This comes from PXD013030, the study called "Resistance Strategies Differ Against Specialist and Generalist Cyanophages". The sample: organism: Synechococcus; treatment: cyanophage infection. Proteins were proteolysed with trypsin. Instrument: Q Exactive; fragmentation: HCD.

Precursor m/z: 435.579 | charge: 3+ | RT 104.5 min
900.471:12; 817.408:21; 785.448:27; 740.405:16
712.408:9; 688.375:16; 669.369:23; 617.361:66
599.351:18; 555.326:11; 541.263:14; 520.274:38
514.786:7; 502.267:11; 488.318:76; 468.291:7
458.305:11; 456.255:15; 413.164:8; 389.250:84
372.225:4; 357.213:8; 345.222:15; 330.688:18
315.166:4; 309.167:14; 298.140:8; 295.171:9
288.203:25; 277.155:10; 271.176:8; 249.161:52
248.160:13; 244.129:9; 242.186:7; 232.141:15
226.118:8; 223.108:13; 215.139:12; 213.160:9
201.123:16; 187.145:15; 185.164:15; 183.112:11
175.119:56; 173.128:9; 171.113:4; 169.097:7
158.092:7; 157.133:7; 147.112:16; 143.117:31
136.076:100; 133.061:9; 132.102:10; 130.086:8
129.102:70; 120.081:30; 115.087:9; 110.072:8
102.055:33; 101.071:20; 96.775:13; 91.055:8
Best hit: YLKDPAEVTIR, 0.99
Modified residues: none | Intensity explained: 63% | Bonds covered: 9 of 10 | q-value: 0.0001 | Neutral mass: 1303.715 Da | Order not shown by the fragments: Y1-L2
Interpreted peaks: 175.12 y(1); 288.20 y(2); 389.25 y(3); 488.32 y(4); 617.36 y(5); 785.45 y(7); 900.47 y(8); 514.79 y(9) 2+; 277.16 b(2); 520.27 b(4); 309.17 b(5) 2+; 688.38 b(6); 817.41 b(7); 158.09 y(1)-NH3; 271.18 y(2)-NH3; 372.23 y(3)-NH3; 599.35 y(5)-H2O; 502.27 b(4)-H2O; 249.16 a(2); 169.10 int PA; 173.13 int VT-CO; 183.11 int VT-H2O; 187.15 int TI-CO; 201.12 int VT; 215.14 int TI; 242.19 int LK; 244.13 int KD; 298.14 int PAE; 357.21 int LKD; 413.16 int DPAE; 102.06 imm(E); 136.08 imm(Y)